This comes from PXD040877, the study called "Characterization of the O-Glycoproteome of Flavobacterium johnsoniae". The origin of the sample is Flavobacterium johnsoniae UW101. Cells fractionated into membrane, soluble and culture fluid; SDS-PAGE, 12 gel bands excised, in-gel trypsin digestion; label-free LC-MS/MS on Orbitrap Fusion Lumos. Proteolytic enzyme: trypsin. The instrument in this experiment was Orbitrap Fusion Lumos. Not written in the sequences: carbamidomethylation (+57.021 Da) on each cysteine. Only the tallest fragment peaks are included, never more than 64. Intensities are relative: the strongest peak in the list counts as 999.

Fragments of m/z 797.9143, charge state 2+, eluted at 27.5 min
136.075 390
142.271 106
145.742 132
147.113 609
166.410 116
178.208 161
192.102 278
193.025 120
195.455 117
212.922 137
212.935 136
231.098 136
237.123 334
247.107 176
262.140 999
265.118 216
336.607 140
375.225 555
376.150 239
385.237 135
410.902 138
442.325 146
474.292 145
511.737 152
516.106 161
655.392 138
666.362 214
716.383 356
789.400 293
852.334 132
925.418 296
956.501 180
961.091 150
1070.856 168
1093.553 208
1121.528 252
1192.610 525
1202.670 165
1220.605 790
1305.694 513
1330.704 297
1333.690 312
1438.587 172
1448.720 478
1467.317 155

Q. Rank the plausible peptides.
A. YTENNFRPVVIDK (0.99)

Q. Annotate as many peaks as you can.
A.
136.075  immonium Y
147.113  y(1)+
231.098  internal-TE
237.123  a(2)+
247.107  b(2)-H2O+
262.140  y(2)+
265.118  b(2)+
375.225  y(3)+
376.150  b(3)-H2O+
474.292  y(4)+
511.737  b(8)++
716.383  y(12)++
789.400  precursor-NH3++
925.418  b(7)+
1121.528  b(9)+
1192.610  a(10)+
1220.605  b(10)+
1305.694  a(11)+
1330.704  y(11)+
1333.690  b(11)+
1448.720  b(12)+

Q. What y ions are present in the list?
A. y1, y2, y3, y4, y11 and y12.

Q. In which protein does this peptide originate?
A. YD repeat protein (Fjoh_0606, A5FMC0), residues 1787 to 1799.

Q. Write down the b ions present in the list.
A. b2, b7, b8, b9, b10, b11 and b12.

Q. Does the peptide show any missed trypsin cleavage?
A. The peptide contains none.